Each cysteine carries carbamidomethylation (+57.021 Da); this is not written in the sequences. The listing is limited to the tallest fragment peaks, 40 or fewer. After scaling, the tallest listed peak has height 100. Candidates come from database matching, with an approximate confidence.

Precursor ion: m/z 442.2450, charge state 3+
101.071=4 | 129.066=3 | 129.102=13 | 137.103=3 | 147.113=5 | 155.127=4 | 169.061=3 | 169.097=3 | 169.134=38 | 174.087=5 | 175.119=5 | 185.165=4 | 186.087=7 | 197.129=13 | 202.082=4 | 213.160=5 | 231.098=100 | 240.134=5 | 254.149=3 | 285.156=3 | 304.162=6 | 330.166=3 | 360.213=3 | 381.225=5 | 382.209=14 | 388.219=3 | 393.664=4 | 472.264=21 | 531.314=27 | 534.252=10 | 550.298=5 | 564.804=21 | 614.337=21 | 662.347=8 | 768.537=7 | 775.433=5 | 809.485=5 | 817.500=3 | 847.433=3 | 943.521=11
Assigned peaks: 175.119 y1 +R | 304.162 y2 +E | 534.252 y4 +TE | 662.347 y5 +K | 775.433 y6 +L | 388.219 y6(2+) | 943.521 y8 +PA | 472.264 y8(2+) | 564.804 y10(2+) +GQ | 614.337 y11(2+) +V | 197.129 b2 +PV | 254.149 b3 +G | 382.209 b4 +Q | 550.298 b6 +PA | 169.134 a2 | 169.097 internal-PA | 186.087 internal-GQ | 231.098 internal-TE | 285.156 internal-VGQ | 101.071 immonium Q
Proposed peptide: PVGQPALKTEER
How sure: 99%
Also possible: none
Modifications: none | Molecular formula: C57H97N17O19 | Calculated monoisotopic mass: 1323.7147 Da | Mass error: -1.1 ppm | Cleavages seen: 9 of 11 | Protein: Activator of 90 kDa heat shock protein ATPase homolog 1 (AHSA1, O95433) | Species: Homo sapiens | Stretches of unproven order: P5-A6, T9-E10

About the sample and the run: The sample analysed here came from Homo sapiens. The sample: material: cells; strain: 143B.TK- and its rho0 derivative (mixed); method: SILAC labelling, Q Exactive; silac mix: rho0 cells versus parental 143B.TK- cells. MS2 fragmentation method: HCD.